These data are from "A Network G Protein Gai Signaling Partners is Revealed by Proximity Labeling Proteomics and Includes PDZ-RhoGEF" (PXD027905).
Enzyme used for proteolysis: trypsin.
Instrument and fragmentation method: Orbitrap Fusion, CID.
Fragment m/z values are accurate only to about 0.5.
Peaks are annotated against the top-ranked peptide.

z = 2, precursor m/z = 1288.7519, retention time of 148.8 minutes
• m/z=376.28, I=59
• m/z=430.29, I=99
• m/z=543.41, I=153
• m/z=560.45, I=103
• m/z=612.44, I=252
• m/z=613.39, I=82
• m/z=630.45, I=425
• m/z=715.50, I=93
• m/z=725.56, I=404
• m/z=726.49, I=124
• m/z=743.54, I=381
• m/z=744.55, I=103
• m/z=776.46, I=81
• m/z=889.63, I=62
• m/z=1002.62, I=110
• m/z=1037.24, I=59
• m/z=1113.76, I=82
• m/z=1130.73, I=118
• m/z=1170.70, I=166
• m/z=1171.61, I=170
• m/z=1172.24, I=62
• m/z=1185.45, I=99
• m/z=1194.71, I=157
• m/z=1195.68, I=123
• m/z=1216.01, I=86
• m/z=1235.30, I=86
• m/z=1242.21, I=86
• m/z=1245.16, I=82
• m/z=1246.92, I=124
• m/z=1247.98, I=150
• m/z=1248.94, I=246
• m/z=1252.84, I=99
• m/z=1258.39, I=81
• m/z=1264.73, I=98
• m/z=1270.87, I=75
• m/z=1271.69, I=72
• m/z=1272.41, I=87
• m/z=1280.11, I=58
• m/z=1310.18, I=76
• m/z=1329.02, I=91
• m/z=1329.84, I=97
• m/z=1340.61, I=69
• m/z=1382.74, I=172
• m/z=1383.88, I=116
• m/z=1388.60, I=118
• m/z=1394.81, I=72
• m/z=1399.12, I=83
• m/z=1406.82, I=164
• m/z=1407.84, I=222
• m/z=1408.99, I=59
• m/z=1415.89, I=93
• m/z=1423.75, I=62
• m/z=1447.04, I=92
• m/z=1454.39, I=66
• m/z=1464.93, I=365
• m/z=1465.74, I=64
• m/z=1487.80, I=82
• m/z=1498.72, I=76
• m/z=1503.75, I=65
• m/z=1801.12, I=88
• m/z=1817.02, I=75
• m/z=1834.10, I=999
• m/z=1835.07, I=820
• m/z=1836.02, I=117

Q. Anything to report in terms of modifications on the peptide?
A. Yes. On the peptide: a TMT 6/10/11-plex tag on the N-terminus and a TMT 6/10/11-plex tag on K19.

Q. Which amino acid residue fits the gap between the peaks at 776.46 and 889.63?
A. The distance between the peaks is 113.17, which fits the residue mass of leucine or isoleucine (L/I), 113.08.

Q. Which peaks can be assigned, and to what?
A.
376.28 y1 +K(tmt)
560.45 y3 +IA
776.46 y5 +SE
889.63 y6 +L
1002.62 y7 +L
1130.73 y8 +Q
1406.82 y10 +YI
1834.10 y14
430.29 b2 +(tmt)-SL
543.41 b3 +L
630.45 b4 +S
743.54 b5 +I
1170.70 b9
1801.12 b14
1113.76 y8-NH3
1817.02 y14-NH3
612.44 b4-H2O
725.56 b5-H2O
715.50 a5
613.39 b4-H2O M+1
726.49 b5-H2O M+1
744.55 b5 M+1
1835.07 y14 M+1

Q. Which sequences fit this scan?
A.
#1 (tmt)-SLLSIPNTDYIQLLSEIAK(tmt) (prob. 0.99)

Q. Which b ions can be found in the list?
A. b2, b3, b4, b5, b9 and b14.